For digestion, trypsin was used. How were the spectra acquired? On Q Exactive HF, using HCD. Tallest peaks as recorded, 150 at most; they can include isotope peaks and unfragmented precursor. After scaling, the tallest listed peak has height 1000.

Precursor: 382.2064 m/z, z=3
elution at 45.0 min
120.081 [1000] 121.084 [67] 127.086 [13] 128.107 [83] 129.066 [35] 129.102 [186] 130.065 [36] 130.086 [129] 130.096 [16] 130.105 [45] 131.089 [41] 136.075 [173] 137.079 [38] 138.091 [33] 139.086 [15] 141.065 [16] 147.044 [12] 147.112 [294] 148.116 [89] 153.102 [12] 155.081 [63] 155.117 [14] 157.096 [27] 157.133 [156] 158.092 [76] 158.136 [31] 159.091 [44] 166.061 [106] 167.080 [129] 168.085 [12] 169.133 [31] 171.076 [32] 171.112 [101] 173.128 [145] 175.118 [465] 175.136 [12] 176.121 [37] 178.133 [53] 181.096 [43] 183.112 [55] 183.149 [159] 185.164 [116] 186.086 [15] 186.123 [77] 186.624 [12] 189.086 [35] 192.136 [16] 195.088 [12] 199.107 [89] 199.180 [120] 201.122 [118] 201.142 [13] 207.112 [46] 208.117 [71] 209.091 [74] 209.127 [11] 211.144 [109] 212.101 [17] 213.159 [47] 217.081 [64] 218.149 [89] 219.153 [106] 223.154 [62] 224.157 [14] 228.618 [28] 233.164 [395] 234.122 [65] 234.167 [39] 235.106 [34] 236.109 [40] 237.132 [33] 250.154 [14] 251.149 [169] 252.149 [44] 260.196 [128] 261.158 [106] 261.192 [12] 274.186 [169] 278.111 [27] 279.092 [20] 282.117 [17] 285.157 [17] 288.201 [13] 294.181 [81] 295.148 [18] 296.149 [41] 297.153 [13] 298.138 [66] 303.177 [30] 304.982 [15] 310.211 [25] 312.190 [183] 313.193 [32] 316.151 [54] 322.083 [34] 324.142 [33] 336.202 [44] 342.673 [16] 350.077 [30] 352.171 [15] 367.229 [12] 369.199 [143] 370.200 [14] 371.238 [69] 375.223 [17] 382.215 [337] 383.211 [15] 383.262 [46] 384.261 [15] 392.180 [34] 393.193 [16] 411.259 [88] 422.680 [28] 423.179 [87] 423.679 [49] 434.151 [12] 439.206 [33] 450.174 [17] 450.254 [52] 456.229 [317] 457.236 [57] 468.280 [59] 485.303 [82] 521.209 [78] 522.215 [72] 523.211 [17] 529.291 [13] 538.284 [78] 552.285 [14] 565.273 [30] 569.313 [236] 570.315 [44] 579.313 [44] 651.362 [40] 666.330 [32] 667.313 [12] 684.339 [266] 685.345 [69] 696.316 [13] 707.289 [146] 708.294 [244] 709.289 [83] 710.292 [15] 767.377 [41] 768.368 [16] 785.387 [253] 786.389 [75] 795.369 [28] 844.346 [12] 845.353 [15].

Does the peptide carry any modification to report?
No modification to report.

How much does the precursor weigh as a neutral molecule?
1143.597 Da. Working: subtract the proton mass 1.00728 from the m/z, then multiply by 3.

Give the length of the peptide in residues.
Residues: 10.

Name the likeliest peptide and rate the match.
- FIVTDLSGHR [confident]

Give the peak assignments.
120.081 (F immonium), 121.084 (F immonium 13C), 158.092 (y1-NH3), 175.118 (y1), 176.121 (y1 13C), 228.618 (y4^2+), 233.164 (a2), 234.167 (a2 13C), 261.158 (b2), 282.117 (int. SGH), 285.157 (y5^2+), 295.148 (y2-NH3), 298.138 (int. VTD-H2O), 316.151 (int. VTD), 342.673 (y6^2+), 352.171 (y3-NH3), 369.199 (y3), 370.200 (y3 13C), 393.193 (y7^2+), 439.206 (y4-NH3), 456.229 (y4), 457.236 (y4 13C), 552.285 (y5-NH3), 569.313 (y5), 570.315 (y5 13C), 666.330 (y6-H2O), 667.313 (y6-NH3), 684.339 (y6), 685.345 (y6 13C), 767.377 (y7-H2O), 785.387 (y7), 786.389 (y7 13C)